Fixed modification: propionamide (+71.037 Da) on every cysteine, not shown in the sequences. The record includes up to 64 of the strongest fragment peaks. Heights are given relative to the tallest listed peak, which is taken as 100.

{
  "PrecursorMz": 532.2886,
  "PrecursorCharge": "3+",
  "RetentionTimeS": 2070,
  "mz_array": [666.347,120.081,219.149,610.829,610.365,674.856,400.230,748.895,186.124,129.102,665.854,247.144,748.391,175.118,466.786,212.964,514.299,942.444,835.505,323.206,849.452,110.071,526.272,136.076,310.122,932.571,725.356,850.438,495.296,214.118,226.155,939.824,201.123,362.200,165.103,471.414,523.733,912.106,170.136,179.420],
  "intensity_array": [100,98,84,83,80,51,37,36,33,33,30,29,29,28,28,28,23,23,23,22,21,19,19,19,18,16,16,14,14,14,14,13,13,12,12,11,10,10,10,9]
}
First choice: VFQGCGPPKPLPAGR - secure, 99%
Modifications: only the fixed ones
Precursor error: -0.6 ppm
Share of listed intensity explained: 65%
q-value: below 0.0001
Stretches of unproven order: G4-C5, P8-K9, P10-L11, P12-G14
Annotation: Imm-F at 120.081, y1 at 175.118, a2 at 219.149, internal-PK at 226.155, b2 at 247.144, internal-PPK at 323.206, y4 at 400.230, y9^2 at 466.786, y10^2 at 495.296, y6 at 610.365, y12^2 at 610.829, y13-NH3^2 at 666.347, y13^2 at 674.856, y14^2 at 748.391, y14^2+i at 748.895, y8 at 835.505, y9 at 932.571

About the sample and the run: The analysed material came from Bos taurus. Sample details: strain: German Holstein; material: kidney cortex and medulla; medium: total mixed ration, 15% crude protein. The enzyme used for digestion was trypsin. Spectra from Q Exactive HF.